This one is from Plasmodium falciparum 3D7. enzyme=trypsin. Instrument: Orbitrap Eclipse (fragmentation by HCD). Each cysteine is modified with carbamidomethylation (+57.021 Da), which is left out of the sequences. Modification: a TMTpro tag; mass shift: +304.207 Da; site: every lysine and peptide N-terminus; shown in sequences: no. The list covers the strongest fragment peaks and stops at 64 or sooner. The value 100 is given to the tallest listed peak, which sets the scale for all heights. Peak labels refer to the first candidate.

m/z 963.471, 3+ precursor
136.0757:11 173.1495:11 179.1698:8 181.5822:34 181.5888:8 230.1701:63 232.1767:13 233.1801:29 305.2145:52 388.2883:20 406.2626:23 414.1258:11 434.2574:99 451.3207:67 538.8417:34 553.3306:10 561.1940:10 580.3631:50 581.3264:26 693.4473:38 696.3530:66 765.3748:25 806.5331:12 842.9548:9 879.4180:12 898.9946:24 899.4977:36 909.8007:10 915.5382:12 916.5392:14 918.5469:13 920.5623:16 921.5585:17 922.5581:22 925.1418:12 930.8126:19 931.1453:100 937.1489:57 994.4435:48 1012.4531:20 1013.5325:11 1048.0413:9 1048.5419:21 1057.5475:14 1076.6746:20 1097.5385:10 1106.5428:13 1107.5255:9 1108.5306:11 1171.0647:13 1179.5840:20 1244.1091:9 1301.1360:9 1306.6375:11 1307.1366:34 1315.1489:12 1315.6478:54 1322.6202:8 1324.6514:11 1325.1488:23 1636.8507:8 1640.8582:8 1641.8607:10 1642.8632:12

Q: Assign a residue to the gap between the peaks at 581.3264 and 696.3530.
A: The two peaks differ by 115.0266; this matches aspartate (D), residue mass 115.0269.

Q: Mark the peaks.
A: {"451.3207": "y1", "580.3631": "y2", "693.4473": "y3", "806.5331": "y4", "1076.6746": "y6", "538.8417": "y6++", "898.9946": "y12++", "1013.5325": "y14++", "434.2574": "b1", "581.3264": "b2", "696.3530": "b3", "1048.0413": "y15-H3PO4++", "765.3748": "b4-H3PO4", "879.4180": "b5-H3PO4", "994.4435": "b6-H3PO4", "1107.5255": "b7-H3PO4", "1322.6202": "b9-H3PO4", "406.2626": "a1", "553.3306": "a2", "930.8126": "parent-H3PO4+++", "136.0757": "immonium Y", "305.2145": "whole tag", "899.4977": "y12++ isotope", "1048.5419": "y15-H3PO4++ isotope", "1108.5306": "b7-H3PO4 isotope"}

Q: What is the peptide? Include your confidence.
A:
1) EFDS[+79.9663]NDITNYNDRNIIEK (prob. 98%)

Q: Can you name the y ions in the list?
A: y1, y2, y3, y4, y6, y12 and y14.

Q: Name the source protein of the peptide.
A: Uncharacterized protein (PF3D7_0306100, O97243), residues 469 to 486.

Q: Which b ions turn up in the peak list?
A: b1, b2 and b3.

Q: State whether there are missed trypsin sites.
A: The missed-cleavage count is 1, with no cut after R13.